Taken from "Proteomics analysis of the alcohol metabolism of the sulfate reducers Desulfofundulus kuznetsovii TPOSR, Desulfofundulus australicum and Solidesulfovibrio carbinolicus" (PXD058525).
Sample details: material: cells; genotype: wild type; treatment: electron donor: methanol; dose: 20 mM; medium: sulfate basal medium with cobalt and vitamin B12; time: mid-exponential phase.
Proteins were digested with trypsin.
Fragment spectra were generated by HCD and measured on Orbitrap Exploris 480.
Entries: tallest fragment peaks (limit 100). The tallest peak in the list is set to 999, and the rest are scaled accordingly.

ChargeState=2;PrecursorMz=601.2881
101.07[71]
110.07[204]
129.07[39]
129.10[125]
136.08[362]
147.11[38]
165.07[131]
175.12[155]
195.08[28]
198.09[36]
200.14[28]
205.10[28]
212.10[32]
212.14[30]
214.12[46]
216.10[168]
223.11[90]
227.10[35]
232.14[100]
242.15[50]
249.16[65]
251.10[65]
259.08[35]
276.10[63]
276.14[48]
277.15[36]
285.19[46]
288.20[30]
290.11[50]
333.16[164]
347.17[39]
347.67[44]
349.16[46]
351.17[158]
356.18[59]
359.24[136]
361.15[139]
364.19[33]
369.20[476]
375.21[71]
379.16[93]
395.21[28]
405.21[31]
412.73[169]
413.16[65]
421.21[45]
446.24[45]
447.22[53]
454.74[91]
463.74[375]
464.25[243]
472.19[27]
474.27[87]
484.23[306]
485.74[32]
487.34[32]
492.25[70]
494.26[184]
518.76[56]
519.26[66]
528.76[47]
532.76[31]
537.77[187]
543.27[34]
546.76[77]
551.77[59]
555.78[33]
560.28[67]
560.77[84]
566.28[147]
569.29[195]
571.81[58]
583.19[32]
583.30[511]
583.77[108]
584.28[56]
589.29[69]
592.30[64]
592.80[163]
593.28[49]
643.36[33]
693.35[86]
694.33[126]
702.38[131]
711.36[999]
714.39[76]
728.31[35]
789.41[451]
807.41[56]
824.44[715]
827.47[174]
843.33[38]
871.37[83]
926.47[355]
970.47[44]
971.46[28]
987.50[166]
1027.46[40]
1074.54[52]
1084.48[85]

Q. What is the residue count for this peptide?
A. Peptide length = 10 residues.

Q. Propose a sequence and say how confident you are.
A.
#1 M[Oxidation]QHSLDDAIR (99%)

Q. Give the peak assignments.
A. 175.12 y1; 288.20 y2; 359.24 y3; 474.27 y4; 589.29 y5; 702.38 y6; 789.41 y7; 926.47 y8; 463.74 y8^2+; 276.10 b2; 413.16 b3; 728.31 b6; 843.33 b7; 1027.46 b9; 454.74 y8-18^2+; 518.76 y9-18^2+; 519.26 y9-17^2+; 212.10 b2-64; 259.08 b2-17; 569.29 parent-64^2+; 101.07 immonium Q; 110.07 immonium H
Likely also present: AGSYLQVDHGR/2 at m/z 601.80, with 129.07 b2; 216.10 b3; 232.14 y2; 369.20 y3; 379.16 b4; 484.23 y4; 492.25 b5; 583.30 y5; 711.36 y6; 824.44 y7; 971.46 b9; 987.50 y8; 1074.54 y9